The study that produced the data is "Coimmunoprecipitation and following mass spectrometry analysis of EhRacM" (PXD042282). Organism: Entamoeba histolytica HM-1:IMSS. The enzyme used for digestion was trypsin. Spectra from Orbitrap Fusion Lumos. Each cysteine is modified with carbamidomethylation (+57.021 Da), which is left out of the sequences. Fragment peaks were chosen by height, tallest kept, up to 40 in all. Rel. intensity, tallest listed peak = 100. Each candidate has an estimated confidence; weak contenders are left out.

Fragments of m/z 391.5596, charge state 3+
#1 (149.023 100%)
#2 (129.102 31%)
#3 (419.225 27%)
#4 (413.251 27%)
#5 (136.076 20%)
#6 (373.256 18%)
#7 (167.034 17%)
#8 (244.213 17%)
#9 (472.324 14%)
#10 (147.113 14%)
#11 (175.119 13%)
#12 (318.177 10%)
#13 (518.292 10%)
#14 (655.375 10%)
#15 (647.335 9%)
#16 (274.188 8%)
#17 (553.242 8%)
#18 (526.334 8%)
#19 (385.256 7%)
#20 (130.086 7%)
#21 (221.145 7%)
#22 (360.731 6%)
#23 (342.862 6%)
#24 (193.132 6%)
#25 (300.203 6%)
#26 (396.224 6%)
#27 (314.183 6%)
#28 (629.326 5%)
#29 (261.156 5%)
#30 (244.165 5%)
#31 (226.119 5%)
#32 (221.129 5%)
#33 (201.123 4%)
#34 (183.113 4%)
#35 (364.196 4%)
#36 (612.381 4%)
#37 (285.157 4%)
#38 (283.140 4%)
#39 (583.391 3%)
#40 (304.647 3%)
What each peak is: 147.113 [y1 +K] | 261.156 [y2 +N] | 318.177 [y3 +G] | 419.225 [y4 +T] | 518.292 [y5 +V] | 647.335 [y6 +E] | 314.183 [b3 +KGQ] | 413.251 [b4 +V] | 526.334 [b5 +L] | 655.375 [b6 +E] | 129.102 [y1-H2O] | 130.086 [y1-NH3] | 629.326 [y6-H2O] | 396.224 [b4-NH3] | 385.256 [a4] | 285.157 [internal GQV]
Top hit: KGQVLEVTGNK 99%
Modifications: none; Chemical formula: C50H89N15O17; Calculated mass: 1171.6561 Da; Explained intensity: 39%; Bonds covered: 8 of 10; Observed mass: 1171.657 Da